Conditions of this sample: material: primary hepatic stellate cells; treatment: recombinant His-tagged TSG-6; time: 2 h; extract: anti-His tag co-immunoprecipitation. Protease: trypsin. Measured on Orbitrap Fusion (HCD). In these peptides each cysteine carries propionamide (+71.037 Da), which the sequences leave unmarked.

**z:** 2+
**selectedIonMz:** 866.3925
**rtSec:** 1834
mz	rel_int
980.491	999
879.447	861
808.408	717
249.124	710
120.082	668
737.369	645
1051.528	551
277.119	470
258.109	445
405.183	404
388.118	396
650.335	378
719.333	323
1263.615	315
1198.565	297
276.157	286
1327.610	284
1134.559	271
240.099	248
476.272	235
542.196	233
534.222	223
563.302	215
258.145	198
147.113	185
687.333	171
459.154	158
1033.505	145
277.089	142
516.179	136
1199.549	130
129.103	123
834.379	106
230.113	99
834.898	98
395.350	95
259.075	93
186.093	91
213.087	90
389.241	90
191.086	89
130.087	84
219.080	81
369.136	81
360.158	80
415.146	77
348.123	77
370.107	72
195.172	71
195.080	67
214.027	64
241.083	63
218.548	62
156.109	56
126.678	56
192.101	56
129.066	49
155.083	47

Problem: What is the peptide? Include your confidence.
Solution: FEQEM(ox)ATAASSSSLEK
How sure: very high, 99%

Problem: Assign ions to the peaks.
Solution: 120.082 is F immonium, 129.103 is y1-H2O, 130.087 is y1-NH3, 147.113 is y1, 191.086 is int M(ox)A-CO, 219.080 is int M(ox)A, 230.113 is int AAS, 240.099 is int EQ-H2O, 249.124 is a2, 258.109 is int EQ, 258.145 is y2-H2O, 259.075 is int EM(ox)-H2O, 276.157 is y2, 277.089 is int EM(ox), 277.119 is b2, 348.123 is int EM(ox)A, 389.241 is y3, 405.183 is b3, 476.272 is y4, 534.222 is b4, 563.302 is y5, 650.335 is y6, 719.333 is y14-H2O²⁺, 737.369 is y7, 808.408 is y8, 879.447 is y9, 980.491 is y10, 1051.528 is y11, 1198.565 is y12, 1263.615 is y13-CH4SO, 1327.610 is y13

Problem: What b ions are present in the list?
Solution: b2, b3 and b4.

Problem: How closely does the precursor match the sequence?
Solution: The error is +2.0 ppm relative to the theoretical m/z of 866.3907.

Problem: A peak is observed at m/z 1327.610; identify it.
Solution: The peak at m/z 1327.610 comes from y13, that is, the last 13 residues (EMATAASSSSLEK), charge 1+.